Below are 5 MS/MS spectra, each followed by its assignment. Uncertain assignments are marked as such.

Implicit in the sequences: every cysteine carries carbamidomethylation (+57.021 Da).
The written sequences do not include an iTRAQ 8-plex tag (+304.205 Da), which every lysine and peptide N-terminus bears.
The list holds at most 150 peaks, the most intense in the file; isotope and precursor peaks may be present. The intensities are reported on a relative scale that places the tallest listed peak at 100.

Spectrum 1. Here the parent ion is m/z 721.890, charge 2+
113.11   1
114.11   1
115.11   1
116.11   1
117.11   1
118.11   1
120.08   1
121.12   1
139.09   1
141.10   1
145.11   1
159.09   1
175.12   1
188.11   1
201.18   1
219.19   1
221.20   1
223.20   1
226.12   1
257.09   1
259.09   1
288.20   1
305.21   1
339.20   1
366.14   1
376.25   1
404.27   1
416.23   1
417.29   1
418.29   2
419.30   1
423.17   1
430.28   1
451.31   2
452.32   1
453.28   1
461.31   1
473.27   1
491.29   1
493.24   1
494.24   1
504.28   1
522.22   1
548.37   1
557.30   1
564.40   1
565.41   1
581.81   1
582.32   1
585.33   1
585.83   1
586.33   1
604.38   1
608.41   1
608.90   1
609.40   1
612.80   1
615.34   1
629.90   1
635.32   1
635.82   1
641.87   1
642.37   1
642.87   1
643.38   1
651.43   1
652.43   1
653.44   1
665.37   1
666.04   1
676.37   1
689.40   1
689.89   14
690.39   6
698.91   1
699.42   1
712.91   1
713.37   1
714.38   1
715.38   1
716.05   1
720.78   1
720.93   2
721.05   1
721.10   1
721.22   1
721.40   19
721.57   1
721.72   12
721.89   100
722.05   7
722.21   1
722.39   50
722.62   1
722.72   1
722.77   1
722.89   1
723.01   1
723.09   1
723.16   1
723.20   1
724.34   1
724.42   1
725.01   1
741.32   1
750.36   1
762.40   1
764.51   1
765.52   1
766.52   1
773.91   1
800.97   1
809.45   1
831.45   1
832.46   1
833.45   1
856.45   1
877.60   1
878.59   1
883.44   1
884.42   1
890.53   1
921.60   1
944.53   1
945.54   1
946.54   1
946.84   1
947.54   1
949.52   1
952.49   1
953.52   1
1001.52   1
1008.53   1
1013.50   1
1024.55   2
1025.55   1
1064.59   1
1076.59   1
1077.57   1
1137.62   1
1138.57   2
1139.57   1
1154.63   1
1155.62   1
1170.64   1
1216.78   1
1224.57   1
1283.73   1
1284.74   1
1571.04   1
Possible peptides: unknown

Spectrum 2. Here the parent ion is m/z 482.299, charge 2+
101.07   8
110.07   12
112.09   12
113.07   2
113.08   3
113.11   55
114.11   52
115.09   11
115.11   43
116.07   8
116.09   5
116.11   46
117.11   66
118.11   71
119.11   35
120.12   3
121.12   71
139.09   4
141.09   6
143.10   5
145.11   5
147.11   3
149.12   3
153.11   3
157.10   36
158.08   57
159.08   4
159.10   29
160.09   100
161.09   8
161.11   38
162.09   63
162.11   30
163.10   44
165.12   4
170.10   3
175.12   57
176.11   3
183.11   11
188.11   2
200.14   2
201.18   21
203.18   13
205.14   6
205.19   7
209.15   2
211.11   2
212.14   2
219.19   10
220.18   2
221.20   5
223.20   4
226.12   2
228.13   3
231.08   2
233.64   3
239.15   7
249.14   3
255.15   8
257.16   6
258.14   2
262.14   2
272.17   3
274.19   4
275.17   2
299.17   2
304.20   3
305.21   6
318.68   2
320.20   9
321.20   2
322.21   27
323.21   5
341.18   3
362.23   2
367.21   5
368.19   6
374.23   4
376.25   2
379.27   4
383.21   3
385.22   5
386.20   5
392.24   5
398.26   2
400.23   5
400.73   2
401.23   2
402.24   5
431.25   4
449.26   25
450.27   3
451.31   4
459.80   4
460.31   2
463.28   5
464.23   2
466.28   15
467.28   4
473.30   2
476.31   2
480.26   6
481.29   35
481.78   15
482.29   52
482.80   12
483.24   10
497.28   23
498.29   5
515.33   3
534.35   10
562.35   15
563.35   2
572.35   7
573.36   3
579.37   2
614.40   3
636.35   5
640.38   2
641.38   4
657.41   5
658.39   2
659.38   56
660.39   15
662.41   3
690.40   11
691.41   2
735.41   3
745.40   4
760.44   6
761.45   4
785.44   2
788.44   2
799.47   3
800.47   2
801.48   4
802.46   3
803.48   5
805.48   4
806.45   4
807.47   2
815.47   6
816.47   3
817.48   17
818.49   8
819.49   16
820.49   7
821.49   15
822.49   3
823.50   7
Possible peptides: {"SAVAGVR": "weak"}
Peaks accounted for:
112.09,Imm-R-NH3
113.11,tag reporter
114.11,tag reporter
115.11,tag reporter
116.11,tag reporter
117.11,tag reporter
118.11,tag reporter
119.11,tag reporter
120.12,tag reporter
121.12,tag reporter
175.12,y1
257.16,y2-NH3
274.19,y2
385.22,y4-NH3
392.24,b1
402.24,y4
463.28,b2
473.30,parent-H2O++
534.35,a3
562.35,b3
563.35,b3 iso1
572.35,y6
573.36,y6 iso1
662.41,a5
690.40,b5
691.41,b5 iso1

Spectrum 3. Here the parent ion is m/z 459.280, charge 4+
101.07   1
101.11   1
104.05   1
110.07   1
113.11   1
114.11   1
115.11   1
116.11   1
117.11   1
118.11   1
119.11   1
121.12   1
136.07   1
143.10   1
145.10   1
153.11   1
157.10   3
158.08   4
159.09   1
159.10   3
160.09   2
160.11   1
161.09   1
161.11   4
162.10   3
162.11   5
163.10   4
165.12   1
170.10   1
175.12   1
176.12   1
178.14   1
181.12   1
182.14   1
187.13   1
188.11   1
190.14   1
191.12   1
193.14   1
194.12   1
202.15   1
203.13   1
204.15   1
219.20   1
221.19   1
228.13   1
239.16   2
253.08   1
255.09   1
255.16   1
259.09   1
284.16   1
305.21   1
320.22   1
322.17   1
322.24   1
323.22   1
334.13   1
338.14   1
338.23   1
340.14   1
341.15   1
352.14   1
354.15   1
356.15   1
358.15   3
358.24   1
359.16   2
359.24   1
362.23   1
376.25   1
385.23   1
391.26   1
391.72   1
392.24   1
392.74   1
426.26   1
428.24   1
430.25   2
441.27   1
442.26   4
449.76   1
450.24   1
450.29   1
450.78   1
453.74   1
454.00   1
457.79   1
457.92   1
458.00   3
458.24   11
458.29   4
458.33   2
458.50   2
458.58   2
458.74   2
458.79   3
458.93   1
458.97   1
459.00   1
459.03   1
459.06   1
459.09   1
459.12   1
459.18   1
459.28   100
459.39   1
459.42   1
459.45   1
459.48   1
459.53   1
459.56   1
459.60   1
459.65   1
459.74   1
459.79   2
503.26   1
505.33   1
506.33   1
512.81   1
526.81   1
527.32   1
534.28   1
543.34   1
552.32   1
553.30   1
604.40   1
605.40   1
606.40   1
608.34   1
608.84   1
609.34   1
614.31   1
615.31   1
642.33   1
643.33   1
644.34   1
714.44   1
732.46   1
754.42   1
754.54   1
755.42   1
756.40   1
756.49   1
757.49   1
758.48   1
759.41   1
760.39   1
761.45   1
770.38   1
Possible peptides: no peptide assigned

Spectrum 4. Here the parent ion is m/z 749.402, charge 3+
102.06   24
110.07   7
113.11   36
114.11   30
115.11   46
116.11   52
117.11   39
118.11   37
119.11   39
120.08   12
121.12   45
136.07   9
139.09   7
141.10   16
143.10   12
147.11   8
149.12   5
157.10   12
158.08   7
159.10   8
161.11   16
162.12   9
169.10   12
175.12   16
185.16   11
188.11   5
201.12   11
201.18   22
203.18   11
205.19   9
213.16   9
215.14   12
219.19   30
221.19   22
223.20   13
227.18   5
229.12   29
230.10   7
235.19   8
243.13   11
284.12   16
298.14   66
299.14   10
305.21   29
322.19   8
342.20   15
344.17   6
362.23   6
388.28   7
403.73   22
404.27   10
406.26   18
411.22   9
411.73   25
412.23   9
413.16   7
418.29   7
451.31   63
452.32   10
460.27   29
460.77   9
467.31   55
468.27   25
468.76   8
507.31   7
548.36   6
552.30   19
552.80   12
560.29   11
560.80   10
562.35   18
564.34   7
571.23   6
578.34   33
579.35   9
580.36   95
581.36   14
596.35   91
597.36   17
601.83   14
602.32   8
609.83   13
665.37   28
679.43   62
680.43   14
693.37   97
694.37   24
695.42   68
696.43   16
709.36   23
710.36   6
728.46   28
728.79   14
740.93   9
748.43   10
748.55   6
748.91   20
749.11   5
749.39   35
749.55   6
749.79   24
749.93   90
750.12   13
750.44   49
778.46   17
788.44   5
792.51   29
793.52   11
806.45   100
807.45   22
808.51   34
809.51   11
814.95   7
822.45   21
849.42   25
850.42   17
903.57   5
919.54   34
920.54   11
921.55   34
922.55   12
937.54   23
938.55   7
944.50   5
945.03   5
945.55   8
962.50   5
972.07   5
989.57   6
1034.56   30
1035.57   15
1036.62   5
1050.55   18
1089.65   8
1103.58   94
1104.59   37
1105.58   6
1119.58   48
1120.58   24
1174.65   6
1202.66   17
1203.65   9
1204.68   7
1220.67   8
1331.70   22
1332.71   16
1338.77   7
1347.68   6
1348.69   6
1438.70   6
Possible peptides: no confident match

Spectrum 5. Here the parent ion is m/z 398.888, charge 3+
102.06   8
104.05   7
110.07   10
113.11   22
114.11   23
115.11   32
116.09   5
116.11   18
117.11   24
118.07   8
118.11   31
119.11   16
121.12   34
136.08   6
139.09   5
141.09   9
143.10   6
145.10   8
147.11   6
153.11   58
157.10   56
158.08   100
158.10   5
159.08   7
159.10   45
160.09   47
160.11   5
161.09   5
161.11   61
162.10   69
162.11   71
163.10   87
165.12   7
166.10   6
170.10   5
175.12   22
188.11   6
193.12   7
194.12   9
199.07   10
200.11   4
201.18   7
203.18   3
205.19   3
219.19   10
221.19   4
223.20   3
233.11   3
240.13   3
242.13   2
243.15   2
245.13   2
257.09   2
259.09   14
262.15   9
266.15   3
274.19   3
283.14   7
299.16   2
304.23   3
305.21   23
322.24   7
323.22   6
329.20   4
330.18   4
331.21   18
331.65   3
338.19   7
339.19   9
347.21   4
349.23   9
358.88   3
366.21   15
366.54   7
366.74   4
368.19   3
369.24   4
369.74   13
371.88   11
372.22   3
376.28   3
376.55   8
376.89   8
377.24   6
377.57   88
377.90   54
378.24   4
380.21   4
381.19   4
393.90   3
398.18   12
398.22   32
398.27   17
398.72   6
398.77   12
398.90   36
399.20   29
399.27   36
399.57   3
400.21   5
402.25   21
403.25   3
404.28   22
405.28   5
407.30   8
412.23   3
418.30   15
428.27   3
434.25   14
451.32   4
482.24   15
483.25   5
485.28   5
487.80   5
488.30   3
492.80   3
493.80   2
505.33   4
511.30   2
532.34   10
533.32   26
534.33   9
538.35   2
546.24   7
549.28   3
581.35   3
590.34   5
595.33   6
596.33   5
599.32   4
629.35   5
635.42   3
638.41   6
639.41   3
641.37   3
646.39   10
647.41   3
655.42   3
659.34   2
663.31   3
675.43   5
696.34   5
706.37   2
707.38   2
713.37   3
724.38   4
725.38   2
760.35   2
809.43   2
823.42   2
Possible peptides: {"INNM(ox)AGVR": "strong"}
Elemental formula: C42[13C]7H87N16[15N]O15S; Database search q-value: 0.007; From protein: Uncharacterized protein (PTTT1_LOCUS7440, A0A8J9X1S2); Organism: Phaeodactylum tricornutum
Peaks accounted for:
104.05,Imm-M
113.11,tag reporter
114.11,tag reporter
115.11,tag reporter
116.11,tag reporter
117.11,tag reporter
118.11,tag reporter
119.11,tag reporter
121.12,tag reporter
175.12,y1
274.19,y2
305.21,cleaved tag
331.21,y3
402.25,y4
403.25,y4 iso1
418.30,b1
485.28,y5-CH4SO
532.34,b2
549.28,y5
599.32,y6-CH4SO
629.35,b3-NH3
646.39,b3
713.37,y7-CH4SO
760.35,y7-NH3

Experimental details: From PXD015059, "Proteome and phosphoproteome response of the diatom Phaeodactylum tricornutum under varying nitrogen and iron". The sample was obtained from Phaeodactylum tricornutum. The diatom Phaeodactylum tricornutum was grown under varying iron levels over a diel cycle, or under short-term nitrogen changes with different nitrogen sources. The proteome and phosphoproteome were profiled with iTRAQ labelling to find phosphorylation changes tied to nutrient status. Protease used: trypsin. Note that the instrument was LTQ Orbitrap Velos.